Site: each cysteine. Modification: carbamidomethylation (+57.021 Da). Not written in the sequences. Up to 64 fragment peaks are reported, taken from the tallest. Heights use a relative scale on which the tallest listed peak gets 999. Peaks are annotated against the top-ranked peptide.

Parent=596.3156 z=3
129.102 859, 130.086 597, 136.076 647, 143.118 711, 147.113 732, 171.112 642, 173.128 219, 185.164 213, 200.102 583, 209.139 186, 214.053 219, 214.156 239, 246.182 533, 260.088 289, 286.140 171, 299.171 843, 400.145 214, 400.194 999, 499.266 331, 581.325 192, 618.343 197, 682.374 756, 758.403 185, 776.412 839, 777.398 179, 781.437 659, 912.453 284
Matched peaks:
* 147.113 = y1
* 246.182 = y2
* 618.343 = y6
* 776.412 = y8
* 400.194 = b3
* 499.266 = b4
* 912.453 = b9
* 129.102 = y1-H2O
* 130.086 = y1-NH3
* 758.403 = y8-H2O
* 260.088 = int SGD
* 286.140 = int GDI
* 136.076 = Y immonium
Candidates:
* YVHVIADGGVGTSGDIVK (90%)
PTMs: none
Monoisotopic mass: 1785.9261 Da
Share of listed intensity explained: 53%
Bonds covered: 7 of 17
Precursor neutral mass: 1785.925 Da
Order not fixed by the main ion series: Y1-H3, I5-G9, G11-T12, S13-I16
Another precursor seems to contribute: VAQIVTYGTIK [z=2] - b2 171.112, b3 299.171, y5 581.325, y6 682.374, y7 781.437

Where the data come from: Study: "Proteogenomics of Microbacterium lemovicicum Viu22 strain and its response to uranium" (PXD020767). The sample material stems from Microbacterium sp. LEw-1055. Sample details: strain: Viu22. Proteins were cut into peptides with trypsin. Analysis was carried out on Q Exactive HF.